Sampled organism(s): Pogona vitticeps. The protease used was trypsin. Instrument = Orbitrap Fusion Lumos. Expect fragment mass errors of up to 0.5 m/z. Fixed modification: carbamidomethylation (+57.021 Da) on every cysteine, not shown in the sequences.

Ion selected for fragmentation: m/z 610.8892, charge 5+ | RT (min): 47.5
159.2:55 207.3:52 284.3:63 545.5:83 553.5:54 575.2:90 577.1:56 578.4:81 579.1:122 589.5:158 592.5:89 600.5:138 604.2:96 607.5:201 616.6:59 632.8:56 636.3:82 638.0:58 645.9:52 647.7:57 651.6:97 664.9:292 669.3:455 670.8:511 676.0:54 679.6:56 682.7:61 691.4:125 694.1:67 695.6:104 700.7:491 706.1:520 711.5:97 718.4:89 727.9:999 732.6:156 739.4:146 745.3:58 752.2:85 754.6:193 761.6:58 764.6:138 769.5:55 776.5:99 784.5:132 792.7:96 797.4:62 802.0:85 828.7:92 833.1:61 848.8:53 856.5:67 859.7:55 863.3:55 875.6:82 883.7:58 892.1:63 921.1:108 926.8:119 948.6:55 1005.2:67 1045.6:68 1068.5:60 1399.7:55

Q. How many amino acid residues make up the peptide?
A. Length: 27 residues.

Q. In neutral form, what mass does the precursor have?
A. With 1.00728 as the proton mass, (m/z − 1.00728) × 5 = 3049.410 Da.

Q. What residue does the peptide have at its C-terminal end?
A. Lysine, symbol K.

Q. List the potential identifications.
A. GSSFSRFSWGGETHKPAYGSGKYYEHK
Confidence in the match: 99%
Competing matches: -

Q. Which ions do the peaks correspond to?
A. 670.8 y18^3+ | 700.7 y12^2+ | 589.5 y15^3+ | 732.6 y19^3+ | 739.4 y5 | 764.6 y13^2+ | 579.1 b11^2+ | 651.6 y17^3+ | 604.2 b6-H2O | 752.2 b7-NH3 | 856.5 b8 | 1005.2 y18^2+ | 694.1 b13^2+ | 284.3 y2 | 833.1 y14^2+ | 1068.5 y9 | 883.7 y15^2+ | 761.6 y20^3+ | 769.5 b7 | 159.2 imm. W | 1399.7 y12 | 207.3 y3^2+